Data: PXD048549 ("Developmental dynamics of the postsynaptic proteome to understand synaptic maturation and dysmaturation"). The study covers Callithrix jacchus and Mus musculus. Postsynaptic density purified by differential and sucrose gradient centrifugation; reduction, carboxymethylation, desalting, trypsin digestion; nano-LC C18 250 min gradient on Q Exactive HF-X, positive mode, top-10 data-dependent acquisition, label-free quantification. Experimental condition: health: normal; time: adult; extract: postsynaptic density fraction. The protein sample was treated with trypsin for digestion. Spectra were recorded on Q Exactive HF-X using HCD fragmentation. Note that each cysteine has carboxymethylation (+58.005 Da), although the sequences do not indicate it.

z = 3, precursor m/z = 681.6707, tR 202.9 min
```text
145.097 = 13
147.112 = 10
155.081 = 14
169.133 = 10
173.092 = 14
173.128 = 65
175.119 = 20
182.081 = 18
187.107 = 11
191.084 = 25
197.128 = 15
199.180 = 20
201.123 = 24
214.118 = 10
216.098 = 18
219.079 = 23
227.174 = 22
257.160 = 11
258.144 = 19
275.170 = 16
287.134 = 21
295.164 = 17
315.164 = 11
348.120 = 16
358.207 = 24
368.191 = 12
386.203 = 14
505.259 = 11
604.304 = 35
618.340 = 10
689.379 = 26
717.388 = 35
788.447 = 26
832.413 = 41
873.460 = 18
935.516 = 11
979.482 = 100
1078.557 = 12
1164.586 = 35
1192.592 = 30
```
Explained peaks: 147.112: y1 +K, 275.170: y2 +Q, 219.079: b2 +M[+15.9949]A, 348.120: b3 +E, 257.160: y2-H2O, 258.144: y2-NH3, 155.081: b2-CH4SO, 191.084: a2
Shortlist:
1) M[+15.9949]AEAESQVSHLEVILDQK - low, 60%
Measured neutral mass: 2041.990 Da